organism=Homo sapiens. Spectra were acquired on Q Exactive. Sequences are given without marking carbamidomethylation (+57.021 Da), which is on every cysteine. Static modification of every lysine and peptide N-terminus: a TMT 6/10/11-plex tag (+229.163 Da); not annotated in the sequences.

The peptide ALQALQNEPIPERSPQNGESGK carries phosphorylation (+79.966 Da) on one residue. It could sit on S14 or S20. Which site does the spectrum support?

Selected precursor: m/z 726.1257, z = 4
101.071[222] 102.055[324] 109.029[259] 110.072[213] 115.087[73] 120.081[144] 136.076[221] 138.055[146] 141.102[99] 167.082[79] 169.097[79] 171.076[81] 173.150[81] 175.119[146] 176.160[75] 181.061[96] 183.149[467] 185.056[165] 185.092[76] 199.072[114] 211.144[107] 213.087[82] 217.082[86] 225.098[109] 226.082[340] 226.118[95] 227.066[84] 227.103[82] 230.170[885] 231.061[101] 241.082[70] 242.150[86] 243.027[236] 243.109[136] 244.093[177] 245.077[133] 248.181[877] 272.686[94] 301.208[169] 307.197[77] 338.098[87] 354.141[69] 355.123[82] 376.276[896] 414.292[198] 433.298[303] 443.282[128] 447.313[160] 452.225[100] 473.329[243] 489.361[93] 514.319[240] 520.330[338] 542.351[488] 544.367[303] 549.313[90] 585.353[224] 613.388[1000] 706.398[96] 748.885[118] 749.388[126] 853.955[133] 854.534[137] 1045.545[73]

Modification site S14, peptide ALQALQNEPIPERS[Phospho]PQNGESGK. Supporting ion data: y3 at 520.330, y5 at 706.398 and y8 at 1045.545. Fit: S14, not S20.

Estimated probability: 99%
Marked peaks: Q immonium 101.071 | E immonium 102.055 | tag ion 230.170 | b1 301.208 | y1 376.276 | b2 414.292 | y2 433.298 | y3 520.330 | b3 542.351 | b4 613.388 | y5 706.398 | y12-H3PO4^2+ 748.885 | y12-H3PO4^2+ isotope 749.388 | y14-H3PO4^2+ 853.955 | b6 854.534 | y8 1045.545